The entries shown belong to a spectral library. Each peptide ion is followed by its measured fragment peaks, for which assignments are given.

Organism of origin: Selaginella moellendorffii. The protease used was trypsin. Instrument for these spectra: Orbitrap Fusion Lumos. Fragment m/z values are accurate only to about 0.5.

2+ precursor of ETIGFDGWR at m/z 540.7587
251.24 | 58 / 279.21 | 63 / 298.35 | 44 / 308.15 | 83 / 326.28 | 100 b3-H2O+ / 383.25 | 233 b4-H2O+
384.34 | 105 / 401.54 | 670 / 402.33 | 120 / 418.37 | 246 y3+ / 419.44 | 55 y3+ isotope / 425.99 | 431 y7++
449.33 | 89 / 460.44 | 56 / 465.34 | 69 / 483.45 | 54 / 486.42 | 183 / 497.39 | 93
502.41 | 243 / 503.39 | 63 / 509.41 | 48 / 515.49 | 50 y4-H2O+ / 519.14 | 83 / 520.10 | 46
523.00 | 369 / 524.09 | 86 / 525.38 | 44 / 526.60 | 49 / 528.47 | 76 / 529.79 | 120
530.45 | 562 b5-H2O+ / 531.64 | 508 / 532.46 | 168 / 533.38 | 999 y4+ / 534.34 | 218 y4+ isotope / 583.57 | 67
585.53 | 123 / 591.53 | 53 / 596.51 | 131 / 617.57 | 161 / 640.22 | 80 / 645.67 | 148
654.94 | 71 / 680.50 | 276 y5+ / 681.51 | 173 / 688.35 | 59 / 689.14 | 50 / 697.28 | 779
698.25 | 232 / 702.52 | 58 b7-H2O+ / 704.67 | 62 / 719.61 | 165 / 737.50 | 843 y6+ / 738.49 | 306 y6+ isotope
753.85 | 177 / 754.70 | 78 / 769.65 | 131 / 801.62 | 275 / 802.59 | 142 / 803.49 | 68
821.61 | 198 / 850.64 | 233 y7+ / 851.62 | 96 y7+ isotope / 888.61 | 94 b8-H2O+
Probability correct: 0.99

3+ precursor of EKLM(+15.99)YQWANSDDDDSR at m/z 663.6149
331.32 | 236 / 462.30 | 114 y8++ / 478.16 | 90 / 478.94 | 117 / 489.49 | 160 / 492.25 | 88 y4+
498.05 | 128 y9++ / 501.91 | 81 / 524.75 | 123 / 533.75 | 323 b8++ / 534.48 | 89 / 548.63 | 80
582.18 | 155 / 591.02 | 337 y10++ or b9++ / 599.57 | 97 / 607.35 | 113 y5+ / 608.62 | 87 / 611.50 | 79
625.18 | 80 / 625.93 | 102 / 631.05 | 157 / 632.14 | 159 / 633.22 | 109 / 634.38 | 204 b10++
635.30 | 99 / 637.16 | 108 / 642.08 | 170 / 642.97 | 152 / 644.77 | 110 / 645.57 | 263
646.44 | 420 / 647.46 | 94 / 648.25 | 96 / 650.77 | 164 / 652.01 | 999 / 653.01 | 145
654.28 | 401 / 655.22 | 452 y11++ / 657.52 | 100 / 722.49 | 217 y6+ / 723.49 | 87 y6+ isotope / 736.57 | 180 y12++
758.18 | 90 / 772.79 | 81 / 791.57 | 155 b6-H2O+ or y7-H2O+ / 792.74 | 150 / 795.39 | 94 / 809.53 | 344 y7+ or b6+
810.57 | 92 / 838.61 | 83 / 864.73 | 176 b14++ / 866.51 | 117 y14++ / 882.66 | 187 / 883.77 | 92
906.61 | 102 / 923.53 | 512 y8+ / 924.61 | 154 y8+ isotope / 933.79 | 113 / 967.82 | 86 / 977.72 | 125
994.78 | 96 / 995.78 | 685 b7+ / 996.82 | 367 b7+ isotope / 1066.73 | 153 b8+
Probability correct: 0.99